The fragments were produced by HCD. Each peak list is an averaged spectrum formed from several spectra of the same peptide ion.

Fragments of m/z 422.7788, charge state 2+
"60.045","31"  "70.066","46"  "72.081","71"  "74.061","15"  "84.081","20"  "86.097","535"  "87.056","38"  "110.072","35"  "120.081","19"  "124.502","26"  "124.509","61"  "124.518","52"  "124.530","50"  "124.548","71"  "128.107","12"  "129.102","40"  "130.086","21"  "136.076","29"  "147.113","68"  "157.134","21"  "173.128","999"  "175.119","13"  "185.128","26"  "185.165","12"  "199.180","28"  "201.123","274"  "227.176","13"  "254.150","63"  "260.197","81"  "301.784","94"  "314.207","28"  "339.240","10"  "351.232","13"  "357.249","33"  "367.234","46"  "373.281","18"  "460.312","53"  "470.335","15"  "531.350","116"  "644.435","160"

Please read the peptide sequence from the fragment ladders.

Precursor: m/z 422.7788; charge: 2+; neutral mass: 843.543 Da.

y series, read from the C-terminus, beginning at water plus a proton (19.018):
y1 147.113: +128.095 = K
y2 260.197: +113.084 = L/I
y3 373.281: +113.084 = L/I
y4 460.312: +87.031 = S
y5 531.350: +71.038 = A
y6 644.435: +113.085 = L/I
What is left from the last y ion to MH+: 200.12 = maybe L/I + S, or T + V; order not shown

The b ions, taken from the N-terminus, build up from a proton (1.007):
b2 201.123: +200.116 = maybe L/I + S, or T + V; order not shown
b3 314.207: +113.084 = L/I

Sequence with mass gaps: <gap 200.116>LASLLK. Any L could be I.

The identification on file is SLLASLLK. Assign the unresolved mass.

- SL: calculated 200.116, observed 200.116
Its calculated mass is 843.543 Da, and the precursor gives 843.543.

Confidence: 0.99
Matched peaks:
  173.128 a2+
  86.097 imm L/I
  201.123 b2+
  644.435 y6+
  531.350 y5+
  260.197 y2+
  147.113 y1+
  460.312 y4+
  367.234 b4-H2O+
  129.102 y1-H2O+
  60.045 a1+
  314.207 b3+
  199.180 internal-LL-CO
  185.128 internal-LA
  157.134 internal-LA-CO
  130.086 y1-NH3+
  84.081 imm K-NH3
  373.281 y3+
  227.176 internal-LL